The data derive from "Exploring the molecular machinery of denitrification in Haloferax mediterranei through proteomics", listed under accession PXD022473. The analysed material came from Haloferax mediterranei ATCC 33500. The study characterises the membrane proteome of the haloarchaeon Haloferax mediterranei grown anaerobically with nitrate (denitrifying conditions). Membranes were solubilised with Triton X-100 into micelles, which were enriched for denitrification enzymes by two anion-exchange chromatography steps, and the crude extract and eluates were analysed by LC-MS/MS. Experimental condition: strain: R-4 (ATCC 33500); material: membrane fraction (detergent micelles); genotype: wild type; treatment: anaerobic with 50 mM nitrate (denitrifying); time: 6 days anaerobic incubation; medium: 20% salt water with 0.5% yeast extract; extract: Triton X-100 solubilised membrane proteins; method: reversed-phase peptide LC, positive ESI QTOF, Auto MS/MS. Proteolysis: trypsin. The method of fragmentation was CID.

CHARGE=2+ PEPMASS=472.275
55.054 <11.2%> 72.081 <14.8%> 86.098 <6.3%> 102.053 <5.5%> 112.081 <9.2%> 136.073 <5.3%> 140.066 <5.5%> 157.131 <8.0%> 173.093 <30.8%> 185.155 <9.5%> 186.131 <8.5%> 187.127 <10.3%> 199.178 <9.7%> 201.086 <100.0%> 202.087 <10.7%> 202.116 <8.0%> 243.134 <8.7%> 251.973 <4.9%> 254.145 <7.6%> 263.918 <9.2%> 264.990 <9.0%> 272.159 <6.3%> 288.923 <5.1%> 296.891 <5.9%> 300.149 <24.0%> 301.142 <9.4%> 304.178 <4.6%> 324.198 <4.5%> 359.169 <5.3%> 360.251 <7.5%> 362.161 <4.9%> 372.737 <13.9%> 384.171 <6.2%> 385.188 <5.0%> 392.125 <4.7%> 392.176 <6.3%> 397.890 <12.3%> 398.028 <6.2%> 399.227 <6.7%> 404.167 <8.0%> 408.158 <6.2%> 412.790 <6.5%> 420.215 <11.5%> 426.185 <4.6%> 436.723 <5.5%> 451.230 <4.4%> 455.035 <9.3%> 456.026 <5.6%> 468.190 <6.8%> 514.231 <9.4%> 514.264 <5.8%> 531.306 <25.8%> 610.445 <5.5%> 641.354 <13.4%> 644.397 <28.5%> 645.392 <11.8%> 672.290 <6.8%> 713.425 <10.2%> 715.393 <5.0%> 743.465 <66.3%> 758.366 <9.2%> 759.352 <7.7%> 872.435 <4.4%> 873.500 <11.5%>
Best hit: AEVIEVVGK, fairly high, 95%
Explained intensity: 42%; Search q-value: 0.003; Residues the ladder does not order: A1-E2, E5-V6, V7-K9
Fragment matches:
b2: 201.086
y7: 743.465
a2: 173.093
y6: 644.397
y5: 531.306
Imm-V: 72.081
b6: 641.354
internal IE: 243.134
a3: 272.159
Imm-L/I: 86.098
Imm-E: 102.053